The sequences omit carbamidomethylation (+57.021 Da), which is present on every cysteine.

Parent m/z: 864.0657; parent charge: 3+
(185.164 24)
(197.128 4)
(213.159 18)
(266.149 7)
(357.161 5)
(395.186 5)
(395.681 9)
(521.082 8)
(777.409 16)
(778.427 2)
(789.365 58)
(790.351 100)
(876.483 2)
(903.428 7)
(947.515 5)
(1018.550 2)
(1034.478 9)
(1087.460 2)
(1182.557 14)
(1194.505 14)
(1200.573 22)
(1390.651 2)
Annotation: 790.35 is y7, 395.68 is y7^2, 903.43 is y8, 1034.48 is y9, 1194.51 is y10, 1200.57 is b11, 1182.56 is b11-18, 197.13 is PV internal, 357.16 is PVC internal
ID: IMDYPTHAASLPVCMIPN(deam)CAATR
Posterior probability: 55%

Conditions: The sample material stems from Pseudomonas putida KT2440. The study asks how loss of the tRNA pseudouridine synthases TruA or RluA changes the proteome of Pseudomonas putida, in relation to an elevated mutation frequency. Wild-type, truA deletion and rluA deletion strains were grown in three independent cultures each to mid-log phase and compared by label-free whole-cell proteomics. Conditions of this sample: strain: PaW85 (KT2440 isogenic); material: whole cells; genotype: truA deletion; medium: M9 glucose + casamino acids; time: mid-log phase. Enzyme: trypsin. The instrument was LTQ Orbitrap XL.